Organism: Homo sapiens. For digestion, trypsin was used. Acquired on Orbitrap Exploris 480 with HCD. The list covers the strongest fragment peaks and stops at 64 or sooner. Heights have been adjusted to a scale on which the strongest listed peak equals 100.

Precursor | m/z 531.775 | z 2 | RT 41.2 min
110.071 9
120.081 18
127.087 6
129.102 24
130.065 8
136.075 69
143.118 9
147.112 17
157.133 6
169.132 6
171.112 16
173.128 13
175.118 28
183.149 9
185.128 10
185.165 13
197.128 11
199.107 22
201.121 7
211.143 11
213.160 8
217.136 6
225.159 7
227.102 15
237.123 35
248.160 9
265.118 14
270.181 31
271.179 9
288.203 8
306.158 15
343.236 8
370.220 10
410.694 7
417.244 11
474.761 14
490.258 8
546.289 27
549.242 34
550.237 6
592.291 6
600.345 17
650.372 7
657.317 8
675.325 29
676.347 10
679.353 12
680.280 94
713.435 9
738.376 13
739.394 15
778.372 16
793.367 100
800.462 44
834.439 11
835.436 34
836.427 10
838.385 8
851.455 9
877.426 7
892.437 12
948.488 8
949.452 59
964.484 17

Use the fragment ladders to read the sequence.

Charge 2+ and m/z 531.775 put the neutral mass of the precursor at 1061.535 Da.

y ladder as read from the C-terminus, with water plus a proton (19.018) as the base:
y1 175.118: +156.100 = R
y2 306.158: +131.040 = M
y4 549.242: +243.084 = a gap that could be D + Q, or E + N, or G + W
y5 680.280: +131.038 = M
y6 793.367: +113.087 = L/I
y7 892.437: +99.070 = V
y8 949.452: +57.015 = G
From the last y ion to the whole peptide (MH+): 113.09 = L/I

b-ion series, N-terminus onward, starting at 1.007 (a proton):
b2 171.112: +170.105 = a gap that could be A + V, or G + L/I
b3 270.181: +99.069 = V

Combined: LGVLM[243.084]MR. These steps give only the mass of each gap. L stands for leucine or isoleucine, which have the same mass.

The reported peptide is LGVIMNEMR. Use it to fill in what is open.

243.084 Da is NE, whose residues add up to 243.086.
Total: 1061.536 Da calculated, 1061.535 Da from the precursor.

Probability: 99%
Identified fragments: y1+ 175.12 | y2+ 306.16 | y4+ 549.24 | y5+ 680.28 | y6+ 793.37 | y7+ 892.44 | y8+ 949.45 | b2+ 171.11 | b3+ 270.18 | a2+ 143.12